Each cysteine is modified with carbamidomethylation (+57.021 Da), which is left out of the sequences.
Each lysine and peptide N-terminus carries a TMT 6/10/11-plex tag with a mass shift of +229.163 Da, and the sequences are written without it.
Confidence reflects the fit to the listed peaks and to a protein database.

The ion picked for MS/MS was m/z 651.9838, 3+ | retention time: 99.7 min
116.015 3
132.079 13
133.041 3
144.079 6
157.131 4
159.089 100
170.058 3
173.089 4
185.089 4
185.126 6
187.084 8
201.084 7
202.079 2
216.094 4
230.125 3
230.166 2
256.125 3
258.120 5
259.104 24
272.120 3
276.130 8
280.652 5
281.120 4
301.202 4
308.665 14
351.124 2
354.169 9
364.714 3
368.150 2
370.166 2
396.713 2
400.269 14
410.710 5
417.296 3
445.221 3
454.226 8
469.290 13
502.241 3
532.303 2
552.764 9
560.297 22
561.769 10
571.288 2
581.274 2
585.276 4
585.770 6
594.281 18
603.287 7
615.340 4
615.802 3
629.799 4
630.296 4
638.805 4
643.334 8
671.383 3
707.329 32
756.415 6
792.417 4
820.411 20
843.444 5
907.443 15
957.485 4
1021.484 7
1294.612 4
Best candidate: AVCM(+15.99)LSNTTAIAEAWA
Confidence in the match: 0.99
Molecular formula: C81[13C]4H137N20[15N]O27S2; Calculated mass: 1952.9539 Da; Share of listed intensity explained: 57%; Backbone bonds with an ion: 9 of 15; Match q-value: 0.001; Neutral mass: 1952.930 Da; Termini: one end was not made by the enzyme; Residues whose order the peaks leave open: T8-A10, I11-A14, W15-A16
Ions assigned: Imm-C(cam) 133.041 | internal-AI-CO 157.131 | Imm-W 159.089 | internal-TA 173.089 | internal-AI 185.126 | internal-AE 201.084 | internal-SN 202.079 | internal-NT 216.094 | intact tag 230.166 | y2-H2O 258.120 | internal-AEA 272.120 | y2 276.130 | b1 301.202 | b2 400.269 | a3 532.303 | b3 560.297 | b4-CH4SO 643.334 | b4 707.329 | b5-CH4SO 756.415 | a5 792.417 | b5 820.411 | b6-CH4SO 843.444 | b6 907.443 | b7-CH4SO 957.485 | b7 1021.484 | b10 1294.612

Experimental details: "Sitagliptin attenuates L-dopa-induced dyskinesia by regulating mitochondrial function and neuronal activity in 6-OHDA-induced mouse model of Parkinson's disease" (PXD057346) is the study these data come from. Sample: Mus musculus. Recorded for this sample: run type: fraction series; material: striatum; mixed conditions: vehicle + L-dopa and sitagliptin + L-dopa; fraction: fraction 07. Digested with trypsin. MS2 spectra: HCD, acquired on Orbitrap Exploris 240.